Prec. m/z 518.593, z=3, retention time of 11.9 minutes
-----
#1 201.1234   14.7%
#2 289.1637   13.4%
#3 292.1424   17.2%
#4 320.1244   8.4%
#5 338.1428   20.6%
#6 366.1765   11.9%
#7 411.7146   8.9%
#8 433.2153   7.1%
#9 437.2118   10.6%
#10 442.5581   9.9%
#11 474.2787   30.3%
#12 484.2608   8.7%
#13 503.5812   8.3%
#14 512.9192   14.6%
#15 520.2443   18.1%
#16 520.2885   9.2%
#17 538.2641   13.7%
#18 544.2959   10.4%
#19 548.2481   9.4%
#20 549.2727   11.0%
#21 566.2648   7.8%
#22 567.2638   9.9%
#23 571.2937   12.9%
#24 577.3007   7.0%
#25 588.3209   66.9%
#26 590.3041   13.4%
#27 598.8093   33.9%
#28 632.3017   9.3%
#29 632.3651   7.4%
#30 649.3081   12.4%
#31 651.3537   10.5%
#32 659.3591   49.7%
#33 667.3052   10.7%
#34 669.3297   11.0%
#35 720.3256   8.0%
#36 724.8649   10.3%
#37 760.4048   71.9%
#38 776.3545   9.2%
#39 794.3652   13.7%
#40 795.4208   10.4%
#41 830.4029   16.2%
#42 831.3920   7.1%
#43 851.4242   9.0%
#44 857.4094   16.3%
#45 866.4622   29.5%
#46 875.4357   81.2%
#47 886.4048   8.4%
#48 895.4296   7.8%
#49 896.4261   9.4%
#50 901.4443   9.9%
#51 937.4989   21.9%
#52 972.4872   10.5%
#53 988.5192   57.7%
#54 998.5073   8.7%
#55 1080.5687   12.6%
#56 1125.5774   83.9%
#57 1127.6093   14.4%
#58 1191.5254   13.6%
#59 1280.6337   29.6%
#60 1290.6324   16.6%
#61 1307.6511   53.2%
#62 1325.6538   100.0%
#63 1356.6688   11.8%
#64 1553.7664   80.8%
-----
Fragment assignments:
289.16  y2
474.28  y3
588.32  y4
659.36  y5
760.40  y6
875.44  y7
988.52  y8
1125.58  y9
598.81  y10++
1325.65  y11
442.56  y11+++
566.26  b5
794.37  b7
895.43  b8
571.29  y4-NH3
857.41  y7-H2O
590.30  y10-NH3++
1307.65  y11-H2O
548.25  b5-H2O
776.35  b7-H2O
201.12  a2
538.26  a5
512.92  prec-NH3+++
1553.77  prec
366.18  HID internal
437.21  AHID internal
Hits:
  DLEAHIDTANK[+57.0215]NR [fairly high]
Theoretical neutral mass: 1552.7594 Da; Backbone bonds with an ion: 10 of 12; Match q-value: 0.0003; Protein match: Myosin-9 (Myh9, Q8VDD5); Residues: 1621-1633; Precursor neutral mass: 1552.757 Da; Residues the ladder does not order: D1-L2, N12-R13

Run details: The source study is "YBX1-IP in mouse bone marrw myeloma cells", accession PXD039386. Taxon: Mus musculus. Sample details: material: bone marrow myeloma cells; treatment: immunoprecipitation with anti-YBX1 antibody; extract: YBX1 immunoprecipitate, in-gel trypsin digest. Cleaved with trypsin. Spectra were recorded on Q Exactive HF using CID fragmentation.